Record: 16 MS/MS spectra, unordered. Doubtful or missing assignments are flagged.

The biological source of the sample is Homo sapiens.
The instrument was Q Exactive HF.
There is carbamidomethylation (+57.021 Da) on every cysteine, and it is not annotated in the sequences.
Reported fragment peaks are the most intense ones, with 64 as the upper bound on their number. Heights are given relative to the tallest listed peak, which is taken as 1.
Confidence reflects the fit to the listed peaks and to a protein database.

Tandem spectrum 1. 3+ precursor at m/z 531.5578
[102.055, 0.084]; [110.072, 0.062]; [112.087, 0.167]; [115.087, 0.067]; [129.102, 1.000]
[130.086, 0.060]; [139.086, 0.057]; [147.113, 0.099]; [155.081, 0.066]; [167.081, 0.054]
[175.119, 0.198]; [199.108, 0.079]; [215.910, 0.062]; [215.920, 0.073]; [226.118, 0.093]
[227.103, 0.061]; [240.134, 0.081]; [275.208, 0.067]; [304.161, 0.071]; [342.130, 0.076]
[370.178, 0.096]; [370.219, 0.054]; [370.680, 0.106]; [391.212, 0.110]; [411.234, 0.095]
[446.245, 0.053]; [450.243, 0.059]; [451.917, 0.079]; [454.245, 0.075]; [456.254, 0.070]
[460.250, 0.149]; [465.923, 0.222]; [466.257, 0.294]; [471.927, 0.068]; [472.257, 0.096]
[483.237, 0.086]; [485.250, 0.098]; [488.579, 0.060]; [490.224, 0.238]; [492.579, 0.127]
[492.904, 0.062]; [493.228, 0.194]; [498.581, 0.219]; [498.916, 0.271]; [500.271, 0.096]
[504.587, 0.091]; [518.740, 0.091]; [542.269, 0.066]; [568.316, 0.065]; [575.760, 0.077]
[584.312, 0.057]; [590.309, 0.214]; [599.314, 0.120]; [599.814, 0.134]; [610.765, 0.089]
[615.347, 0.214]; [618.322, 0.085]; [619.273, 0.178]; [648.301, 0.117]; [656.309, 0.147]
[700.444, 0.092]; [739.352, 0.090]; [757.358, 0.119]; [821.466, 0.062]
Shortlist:
- EKSNS(+79.97)FSDKGEER | uncertain, 50%
- EKSNSFS(+79.97)DKGEER | uncertain, 45%
Labelled peaks for the first candidate: a1 = 102.055, imm R-NH3 = 112.087, y1 = 175.119, b2-H2O = 240.134, y2 = 304.161, y4 = 490.224, p-H3PO4 3+ = 498.916, y9-H3PO4 2+ = 518.740, y10-H3PO4 2+ = 575.760, y5 = 618.322, y11-H3PO4 2+ = 619.273

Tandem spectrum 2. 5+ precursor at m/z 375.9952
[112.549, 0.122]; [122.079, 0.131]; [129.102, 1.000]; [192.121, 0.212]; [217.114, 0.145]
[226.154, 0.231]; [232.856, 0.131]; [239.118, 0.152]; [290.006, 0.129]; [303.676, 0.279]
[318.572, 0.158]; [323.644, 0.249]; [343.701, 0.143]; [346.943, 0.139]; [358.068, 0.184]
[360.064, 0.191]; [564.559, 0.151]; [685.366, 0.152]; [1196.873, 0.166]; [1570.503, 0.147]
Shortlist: no peptide assigned

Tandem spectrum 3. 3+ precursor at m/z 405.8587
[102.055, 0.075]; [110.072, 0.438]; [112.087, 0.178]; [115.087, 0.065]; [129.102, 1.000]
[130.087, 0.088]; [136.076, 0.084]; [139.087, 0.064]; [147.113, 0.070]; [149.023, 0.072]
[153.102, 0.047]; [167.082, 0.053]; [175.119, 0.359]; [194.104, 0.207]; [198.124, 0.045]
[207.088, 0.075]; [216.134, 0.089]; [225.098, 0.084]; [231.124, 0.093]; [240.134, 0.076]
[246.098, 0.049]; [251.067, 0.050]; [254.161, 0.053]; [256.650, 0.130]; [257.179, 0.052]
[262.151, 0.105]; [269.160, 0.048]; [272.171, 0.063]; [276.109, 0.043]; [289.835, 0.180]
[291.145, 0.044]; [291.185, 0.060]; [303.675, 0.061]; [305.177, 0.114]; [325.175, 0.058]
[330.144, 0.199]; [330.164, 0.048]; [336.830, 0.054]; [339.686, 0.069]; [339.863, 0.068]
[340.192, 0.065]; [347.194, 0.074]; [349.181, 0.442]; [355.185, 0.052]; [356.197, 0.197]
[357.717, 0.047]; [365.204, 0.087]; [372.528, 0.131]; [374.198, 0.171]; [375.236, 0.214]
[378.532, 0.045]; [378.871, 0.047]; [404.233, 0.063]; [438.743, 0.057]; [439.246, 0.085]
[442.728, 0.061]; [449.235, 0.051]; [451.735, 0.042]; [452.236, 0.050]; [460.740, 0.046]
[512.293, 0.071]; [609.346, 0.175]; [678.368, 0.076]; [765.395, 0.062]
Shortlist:
- SKHSS(+79.97)PHISR | probable, 85%
- SKHS(+79.97)SPHISR | outside chance, 10%
Labelled peaks for the first candidate: imm H = 110.072, imm R-NH3 = 112.087, y1 = 175.119, b2-H2O = 198.124, b2 = 216.134, y4 2+ = 256.650, y2 = 262.151, y5 2+ = 305.177, y6-H3PO4 2+ = 339.686, y3 = 375.236, y8-H3PO4 2+ = 451.735, y4 = 512.293, y5 = 609.346, y6-H3PO4 = 678.368, y7-H3PO4 = 765.395

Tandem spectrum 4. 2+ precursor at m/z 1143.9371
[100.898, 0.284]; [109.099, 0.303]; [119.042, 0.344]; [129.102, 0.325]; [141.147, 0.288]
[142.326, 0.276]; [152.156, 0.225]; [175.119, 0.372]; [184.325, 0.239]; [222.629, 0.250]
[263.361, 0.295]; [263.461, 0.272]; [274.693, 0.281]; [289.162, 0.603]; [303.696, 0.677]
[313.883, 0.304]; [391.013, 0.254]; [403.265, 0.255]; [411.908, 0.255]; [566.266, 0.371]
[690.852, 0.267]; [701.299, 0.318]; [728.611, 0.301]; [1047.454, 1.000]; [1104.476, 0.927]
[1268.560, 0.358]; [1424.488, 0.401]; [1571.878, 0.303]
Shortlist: no confident match

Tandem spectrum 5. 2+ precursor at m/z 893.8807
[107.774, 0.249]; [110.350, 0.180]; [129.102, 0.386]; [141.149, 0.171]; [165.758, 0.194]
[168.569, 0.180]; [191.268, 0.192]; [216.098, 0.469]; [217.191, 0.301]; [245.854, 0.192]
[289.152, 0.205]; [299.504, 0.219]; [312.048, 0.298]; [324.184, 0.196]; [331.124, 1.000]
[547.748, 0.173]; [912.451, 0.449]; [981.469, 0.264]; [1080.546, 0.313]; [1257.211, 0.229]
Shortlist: not identified

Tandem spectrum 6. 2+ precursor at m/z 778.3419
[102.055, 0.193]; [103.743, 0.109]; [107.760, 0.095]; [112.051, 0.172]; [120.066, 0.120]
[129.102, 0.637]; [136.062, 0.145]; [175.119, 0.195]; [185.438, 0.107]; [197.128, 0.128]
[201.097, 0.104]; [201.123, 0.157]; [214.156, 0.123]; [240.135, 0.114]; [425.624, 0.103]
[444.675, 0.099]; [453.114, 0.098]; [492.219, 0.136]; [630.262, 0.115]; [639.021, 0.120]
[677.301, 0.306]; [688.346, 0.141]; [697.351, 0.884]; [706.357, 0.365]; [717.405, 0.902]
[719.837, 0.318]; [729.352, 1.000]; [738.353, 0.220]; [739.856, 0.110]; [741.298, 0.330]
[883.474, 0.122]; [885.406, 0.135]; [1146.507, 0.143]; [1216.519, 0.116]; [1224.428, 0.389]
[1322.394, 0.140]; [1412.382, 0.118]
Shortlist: none found

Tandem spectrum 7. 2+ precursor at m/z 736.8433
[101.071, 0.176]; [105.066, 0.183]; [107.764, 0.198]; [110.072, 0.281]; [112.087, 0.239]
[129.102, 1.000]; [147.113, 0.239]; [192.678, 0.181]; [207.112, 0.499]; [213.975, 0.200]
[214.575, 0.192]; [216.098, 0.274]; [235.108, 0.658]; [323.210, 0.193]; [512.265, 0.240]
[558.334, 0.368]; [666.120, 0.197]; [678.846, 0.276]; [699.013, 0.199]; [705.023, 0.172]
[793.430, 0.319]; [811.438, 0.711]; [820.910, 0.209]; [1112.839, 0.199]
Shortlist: none found

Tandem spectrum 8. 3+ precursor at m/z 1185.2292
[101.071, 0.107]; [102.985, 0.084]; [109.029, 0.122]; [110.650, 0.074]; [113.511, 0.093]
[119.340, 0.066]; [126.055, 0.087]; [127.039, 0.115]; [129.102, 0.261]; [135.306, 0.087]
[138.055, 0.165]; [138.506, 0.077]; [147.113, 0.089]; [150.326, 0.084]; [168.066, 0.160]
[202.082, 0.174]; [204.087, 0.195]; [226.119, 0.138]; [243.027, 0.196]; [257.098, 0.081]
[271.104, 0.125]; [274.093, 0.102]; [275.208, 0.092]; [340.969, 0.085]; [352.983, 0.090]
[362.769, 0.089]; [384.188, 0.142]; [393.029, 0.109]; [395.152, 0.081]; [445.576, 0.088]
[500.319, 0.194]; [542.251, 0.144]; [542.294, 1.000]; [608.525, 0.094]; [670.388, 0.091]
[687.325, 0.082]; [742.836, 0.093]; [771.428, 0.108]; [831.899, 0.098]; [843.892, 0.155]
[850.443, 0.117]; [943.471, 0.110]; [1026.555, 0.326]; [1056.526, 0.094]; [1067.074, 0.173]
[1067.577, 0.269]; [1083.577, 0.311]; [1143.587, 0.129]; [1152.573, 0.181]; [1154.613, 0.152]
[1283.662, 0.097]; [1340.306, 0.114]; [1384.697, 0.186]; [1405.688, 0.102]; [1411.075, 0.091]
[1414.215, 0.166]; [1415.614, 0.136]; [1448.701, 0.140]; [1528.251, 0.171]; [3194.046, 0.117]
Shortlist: no confident match

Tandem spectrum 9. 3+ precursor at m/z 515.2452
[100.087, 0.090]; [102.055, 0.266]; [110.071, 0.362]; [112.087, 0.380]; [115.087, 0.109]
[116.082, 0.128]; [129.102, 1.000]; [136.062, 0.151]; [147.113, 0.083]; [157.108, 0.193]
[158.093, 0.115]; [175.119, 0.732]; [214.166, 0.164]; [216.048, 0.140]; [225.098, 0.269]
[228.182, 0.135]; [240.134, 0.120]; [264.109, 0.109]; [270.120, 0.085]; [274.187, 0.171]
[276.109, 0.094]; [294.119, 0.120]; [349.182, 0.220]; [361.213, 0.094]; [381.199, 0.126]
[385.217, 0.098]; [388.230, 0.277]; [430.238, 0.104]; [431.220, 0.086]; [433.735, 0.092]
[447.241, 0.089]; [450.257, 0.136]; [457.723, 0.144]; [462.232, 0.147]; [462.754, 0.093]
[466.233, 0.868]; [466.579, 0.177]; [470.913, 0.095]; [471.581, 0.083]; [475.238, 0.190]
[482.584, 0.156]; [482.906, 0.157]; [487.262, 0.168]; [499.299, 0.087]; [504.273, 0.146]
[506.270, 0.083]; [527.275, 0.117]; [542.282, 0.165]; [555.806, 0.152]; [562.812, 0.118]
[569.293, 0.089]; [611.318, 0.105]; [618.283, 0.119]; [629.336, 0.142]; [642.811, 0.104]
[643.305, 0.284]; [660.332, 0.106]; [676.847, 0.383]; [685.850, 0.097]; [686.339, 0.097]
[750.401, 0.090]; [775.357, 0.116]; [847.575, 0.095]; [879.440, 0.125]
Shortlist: no peptide assigned

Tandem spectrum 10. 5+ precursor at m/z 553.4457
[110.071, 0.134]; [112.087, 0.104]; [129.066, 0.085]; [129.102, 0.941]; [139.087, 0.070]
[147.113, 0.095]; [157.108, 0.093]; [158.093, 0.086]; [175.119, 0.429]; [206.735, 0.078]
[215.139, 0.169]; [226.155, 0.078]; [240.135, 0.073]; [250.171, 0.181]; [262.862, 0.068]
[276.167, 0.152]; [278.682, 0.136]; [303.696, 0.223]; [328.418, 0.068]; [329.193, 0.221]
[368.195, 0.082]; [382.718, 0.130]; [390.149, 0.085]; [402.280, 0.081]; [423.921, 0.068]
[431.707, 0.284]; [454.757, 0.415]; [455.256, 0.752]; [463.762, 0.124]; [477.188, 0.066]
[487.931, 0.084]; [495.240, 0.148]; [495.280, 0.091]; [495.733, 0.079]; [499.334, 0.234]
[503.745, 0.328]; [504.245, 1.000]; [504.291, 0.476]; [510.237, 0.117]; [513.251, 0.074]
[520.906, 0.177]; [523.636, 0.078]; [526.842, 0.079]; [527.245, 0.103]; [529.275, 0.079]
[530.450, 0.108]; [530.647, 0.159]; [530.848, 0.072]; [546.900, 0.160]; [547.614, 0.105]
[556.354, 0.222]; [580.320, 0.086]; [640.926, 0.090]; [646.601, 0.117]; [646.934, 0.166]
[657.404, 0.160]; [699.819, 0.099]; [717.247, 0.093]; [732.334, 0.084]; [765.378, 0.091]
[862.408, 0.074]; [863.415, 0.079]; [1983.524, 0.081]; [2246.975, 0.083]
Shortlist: none found

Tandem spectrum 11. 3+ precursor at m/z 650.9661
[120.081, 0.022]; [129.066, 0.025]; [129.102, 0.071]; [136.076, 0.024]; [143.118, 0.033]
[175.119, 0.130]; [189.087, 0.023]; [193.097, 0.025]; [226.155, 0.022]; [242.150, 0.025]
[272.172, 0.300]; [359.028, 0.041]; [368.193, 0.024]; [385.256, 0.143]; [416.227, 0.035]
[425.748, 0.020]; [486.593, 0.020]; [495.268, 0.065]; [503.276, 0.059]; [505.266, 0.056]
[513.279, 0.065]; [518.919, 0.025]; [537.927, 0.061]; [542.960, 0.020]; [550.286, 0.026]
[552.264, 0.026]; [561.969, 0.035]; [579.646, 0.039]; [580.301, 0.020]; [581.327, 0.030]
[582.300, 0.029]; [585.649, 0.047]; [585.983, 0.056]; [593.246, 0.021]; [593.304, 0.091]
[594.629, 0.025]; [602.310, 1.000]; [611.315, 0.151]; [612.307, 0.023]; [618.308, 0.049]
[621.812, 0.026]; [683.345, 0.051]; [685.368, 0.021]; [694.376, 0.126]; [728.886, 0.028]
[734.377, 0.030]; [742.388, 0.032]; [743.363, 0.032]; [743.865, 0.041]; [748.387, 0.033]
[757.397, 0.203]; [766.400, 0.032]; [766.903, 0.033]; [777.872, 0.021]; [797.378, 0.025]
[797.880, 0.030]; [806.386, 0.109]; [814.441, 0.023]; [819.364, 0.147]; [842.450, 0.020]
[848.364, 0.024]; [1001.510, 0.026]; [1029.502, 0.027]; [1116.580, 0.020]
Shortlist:
- AGLGS(+79.97)PERPPKTS(+79.97)PGSPR | favoured, 75%
- AGLGS(+79.97)PERPPKTSPGS(+79.97)PR | outside chance, 15%
- AGLGS(+79.97)PERPPKT(+79.97)SPGSPR | outside chance, 5%
Labelled peaks for the first candidate: b2 = 129.066, y1 = 175.119, b3 = 242.150, y2 = 272.172, b5-H3PO4 = 368.193, y4 = 416.227, y5-H2O = 495.268, y10-H3PO4 2+ = 503.276, y5 = 513.279, y10 2+ = 552.264, y11-H3PO4 2+ = 581.327, y6-H3PO4 = 582.300, p-H3PO4 3+ = 618.308, y7-H3PO4 = 683.345, y13-H3PO4 2+ = 694.376, y13 2+ = 743.363, y13 2+ isotope = 743.865, y14-H3PO4 2+ = 777.872, y15-H3PO4 2+ = 806.386, b8 = 848.364

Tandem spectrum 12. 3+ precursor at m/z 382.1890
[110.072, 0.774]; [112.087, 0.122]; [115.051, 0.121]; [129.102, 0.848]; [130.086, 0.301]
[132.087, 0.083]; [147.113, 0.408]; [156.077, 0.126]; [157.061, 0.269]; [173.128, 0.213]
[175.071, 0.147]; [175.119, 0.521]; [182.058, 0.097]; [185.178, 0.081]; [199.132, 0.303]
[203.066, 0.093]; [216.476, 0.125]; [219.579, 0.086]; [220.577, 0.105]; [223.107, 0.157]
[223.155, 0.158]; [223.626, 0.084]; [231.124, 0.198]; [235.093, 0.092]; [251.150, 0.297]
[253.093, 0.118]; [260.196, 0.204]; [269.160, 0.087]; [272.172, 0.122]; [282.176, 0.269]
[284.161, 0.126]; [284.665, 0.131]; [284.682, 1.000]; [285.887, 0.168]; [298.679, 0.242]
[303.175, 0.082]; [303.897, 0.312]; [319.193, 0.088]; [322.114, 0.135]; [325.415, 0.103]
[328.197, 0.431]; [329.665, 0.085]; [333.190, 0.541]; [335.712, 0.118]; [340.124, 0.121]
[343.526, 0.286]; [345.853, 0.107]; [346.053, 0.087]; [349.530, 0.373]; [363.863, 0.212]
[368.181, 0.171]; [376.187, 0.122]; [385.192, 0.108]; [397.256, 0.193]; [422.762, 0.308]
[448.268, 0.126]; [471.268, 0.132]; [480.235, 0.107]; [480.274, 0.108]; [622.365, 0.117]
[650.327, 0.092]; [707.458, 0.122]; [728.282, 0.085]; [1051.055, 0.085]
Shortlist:
- SDHLS(+79.97)KHIK | secure, 99%
Labelled peaks: imm H = 110.072, y1-H2O = 129.102, y1-NH3 = 130.086, y1 = 147.113, a2 = 175.071, y3 2+ = 199.132, b2 = 203.066, y2 = 260.196, b3-H2O = 322.114, b3 = 340.124, p-H3PO4 3+ = 349.530, p-H2O 3+ = 376.187, y3 = 397.256, y7-H3PO4 2+ = 422.762, y8-H3PO4 2+ = 480.274, b6-H3PO4 = 650.327, y6-H3PO4 = 707.458

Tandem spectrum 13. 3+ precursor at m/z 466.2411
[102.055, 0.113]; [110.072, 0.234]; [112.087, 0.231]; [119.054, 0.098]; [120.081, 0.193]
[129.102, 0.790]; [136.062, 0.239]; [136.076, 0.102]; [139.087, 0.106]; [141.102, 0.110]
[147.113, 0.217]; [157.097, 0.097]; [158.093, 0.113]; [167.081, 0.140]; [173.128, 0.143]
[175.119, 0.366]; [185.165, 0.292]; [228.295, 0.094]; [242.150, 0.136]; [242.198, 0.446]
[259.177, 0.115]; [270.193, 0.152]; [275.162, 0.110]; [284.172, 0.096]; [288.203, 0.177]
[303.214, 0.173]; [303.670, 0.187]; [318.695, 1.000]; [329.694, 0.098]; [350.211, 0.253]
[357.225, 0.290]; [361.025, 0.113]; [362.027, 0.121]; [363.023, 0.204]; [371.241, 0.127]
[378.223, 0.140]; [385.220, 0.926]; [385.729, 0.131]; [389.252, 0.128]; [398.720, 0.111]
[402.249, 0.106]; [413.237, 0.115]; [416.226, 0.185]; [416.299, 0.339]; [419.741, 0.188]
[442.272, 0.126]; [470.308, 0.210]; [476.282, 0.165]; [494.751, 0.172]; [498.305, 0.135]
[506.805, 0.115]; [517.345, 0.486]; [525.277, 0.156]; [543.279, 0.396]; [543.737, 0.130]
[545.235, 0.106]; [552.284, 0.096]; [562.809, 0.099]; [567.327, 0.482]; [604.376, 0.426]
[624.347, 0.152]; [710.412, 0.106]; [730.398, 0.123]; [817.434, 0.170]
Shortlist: unidentified

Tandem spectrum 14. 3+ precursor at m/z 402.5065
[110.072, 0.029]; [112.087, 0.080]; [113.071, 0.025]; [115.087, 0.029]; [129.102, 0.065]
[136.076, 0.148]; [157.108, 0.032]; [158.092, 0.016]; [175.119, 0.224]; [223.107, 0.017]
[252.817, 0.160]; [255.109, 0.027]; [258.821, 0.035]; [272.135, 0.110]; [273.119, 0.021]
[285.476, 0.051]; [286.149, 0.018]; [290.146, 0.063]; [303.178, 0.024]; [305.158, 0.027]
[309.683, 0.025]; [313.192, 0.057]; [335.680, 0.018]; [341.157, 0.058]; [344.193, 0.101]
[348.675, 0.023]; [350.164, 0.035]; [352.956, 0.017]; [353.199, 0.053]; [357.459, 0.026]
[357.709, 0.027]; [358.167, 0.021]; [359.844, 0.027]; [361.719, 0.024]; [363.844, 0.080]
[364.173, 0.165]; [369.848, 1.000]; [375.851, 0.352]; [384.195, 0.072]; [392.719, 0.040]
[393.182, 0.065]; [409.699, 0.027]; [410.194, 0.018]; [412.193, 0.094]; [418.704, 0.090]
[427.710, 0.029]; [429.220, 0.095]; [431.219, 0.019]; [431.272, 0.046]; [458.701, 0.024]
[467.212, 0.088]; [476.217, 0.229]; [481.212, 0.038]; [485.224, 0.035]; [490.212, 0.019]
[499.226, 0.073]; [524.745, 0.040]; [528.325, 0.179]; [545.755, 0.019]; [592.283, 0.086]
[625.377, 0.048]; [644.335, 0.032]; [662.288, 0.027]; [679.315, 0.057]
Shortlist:
- RDS(+79.97)ASYRDR | secure, 99%
Labelled peaks: imm R-NH3 = 112.087, imm Y = 136.076, y1-H2O = 157.108, y1-NH3 = 158.092, y1 = 175.119, b2-NH3 = 255.109, b2 = 272.135, y2-NH3 = 273.119, y2 = 290.146, y4 2+ = 305.158, b3-H3PO4 = 341.157, y5 2+ = 348.675, p-H3PO4 3+ = 369.848, y6 2+ = 384.195, b7-H3PO4 2+ = 409.699, b7-H3PO4 2+ isotope = 410.194, b4-H3PO4 = 412.193, y7-H3PO4 2+ = 418.704, y3-NH3 = 429.220, b8-H3PO4 2+ = 467.212, y8-H3PO4 2+ = 476.217, b5-H3PO4 = 499.226, y4-NH3 = 592.283, b6-H3PO4 = 662.288, y5-NH3 = 679.315

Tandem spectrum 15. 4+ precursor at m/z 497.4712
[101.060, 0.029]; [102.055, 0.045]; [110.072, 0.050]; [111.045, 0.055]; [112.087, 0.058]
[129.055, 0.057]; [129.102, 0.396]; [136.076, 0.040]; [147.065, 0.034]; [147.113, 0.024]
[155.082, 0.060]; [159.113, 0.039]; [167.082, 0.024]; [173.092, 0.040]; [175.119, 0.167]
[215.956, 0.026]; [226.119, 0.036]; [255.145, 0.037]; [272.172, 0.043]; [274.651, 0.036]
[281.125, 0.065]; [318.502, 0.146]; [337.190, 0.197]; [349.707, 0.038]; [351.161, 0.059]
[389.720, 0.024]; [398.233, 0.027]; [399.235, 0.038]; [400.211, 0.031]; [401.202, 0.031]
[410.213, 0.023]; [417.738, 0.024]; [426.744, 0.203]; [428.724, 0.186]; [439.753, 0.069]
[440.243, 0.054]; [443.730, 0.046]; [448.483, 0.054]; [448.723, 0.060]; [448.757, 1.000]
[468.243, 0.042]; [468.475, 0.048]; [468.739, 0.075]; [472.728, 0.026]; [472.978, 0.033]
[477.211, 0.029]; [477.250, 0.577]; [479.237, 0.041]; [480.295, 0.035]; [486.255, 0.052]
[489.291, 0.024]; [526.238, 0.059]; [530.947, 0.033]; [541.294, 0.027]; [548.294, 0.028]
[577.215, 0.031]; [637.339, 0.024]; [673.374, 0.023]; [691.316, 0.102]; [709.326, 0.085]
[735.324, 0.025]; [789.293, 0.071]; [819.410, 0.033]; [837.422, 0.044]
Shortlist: no confident match

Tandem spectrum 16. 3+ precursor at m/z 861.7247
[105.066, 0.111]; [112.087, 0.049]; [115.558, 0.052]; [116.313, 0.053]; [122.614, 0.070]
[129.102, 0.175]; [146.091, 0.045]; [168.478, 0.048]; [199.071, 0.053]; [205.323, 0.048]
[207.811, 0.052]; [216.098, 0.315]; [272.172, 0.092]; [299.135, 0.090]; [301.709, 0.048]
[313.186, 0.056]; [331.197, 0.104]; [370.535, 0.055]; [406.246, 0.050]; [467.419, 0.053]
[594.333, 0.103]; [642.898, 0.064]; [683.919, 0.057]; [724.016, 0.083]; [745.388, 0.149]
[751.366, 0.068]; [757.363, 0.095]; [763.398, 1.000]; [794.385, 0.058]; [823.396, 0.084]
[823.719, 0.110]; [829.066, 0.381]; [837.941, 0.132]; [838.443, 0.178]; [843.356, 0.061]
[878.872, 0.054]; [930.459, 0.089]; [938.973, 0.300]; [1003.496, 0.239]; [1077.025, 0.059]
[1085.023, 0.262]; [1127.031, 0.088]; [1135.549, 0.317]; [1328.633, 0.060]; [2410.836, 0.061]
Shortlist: not identified